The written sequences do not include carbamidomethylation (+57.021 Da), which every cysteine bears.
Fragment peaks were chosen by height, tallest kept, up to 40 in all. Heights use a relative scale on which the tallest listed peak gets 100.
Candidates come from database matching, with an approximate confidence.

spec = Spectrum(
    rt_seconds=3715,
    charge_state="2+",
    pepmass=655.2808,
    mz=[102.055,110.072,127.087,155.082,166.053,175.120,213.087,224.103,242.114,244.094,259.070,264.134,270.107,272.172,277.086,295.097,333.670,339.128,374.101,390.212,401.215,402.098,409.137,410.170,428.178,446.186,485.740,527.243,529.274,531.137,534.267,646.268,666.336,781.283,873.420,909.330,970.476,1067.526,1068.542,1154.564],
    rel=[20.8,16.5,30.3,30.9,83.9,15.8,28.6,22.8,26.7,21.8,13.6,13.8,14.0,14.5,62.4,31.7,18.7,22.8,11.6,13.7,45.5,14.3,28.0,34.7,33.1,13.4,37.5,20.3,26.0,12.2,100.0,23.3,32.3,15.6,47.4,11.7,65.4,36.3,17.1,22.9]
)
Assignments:
102.055: a1
166.053: y1
270.107: b3-18
277.086: y2-18
295.097: y2
409.137: y3
428.178: b5-18
446.186: b5
527.243: b6-18
646.268: precursor-18(2+)
Top hit: EGTSAVENLNEM[Oxidation] (85%); or none of these (15%)
Chemical formula: C51H84N14O24S | Monoisotopic mass: 1308.5504 Da | Precursor mass error: -2.5 ppm | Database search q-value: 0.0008 | Cleavage: one end was not made by the enzyme | Stretches of unproven order: E1-A5, V6-L9

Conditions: Conditions of this sample: organism: Gallus gallus; fraction: high-pH fraction 7. Protein cleavage by trypsin. The instrument in this experiment was Q Exactive; ions were fragmented by HCD.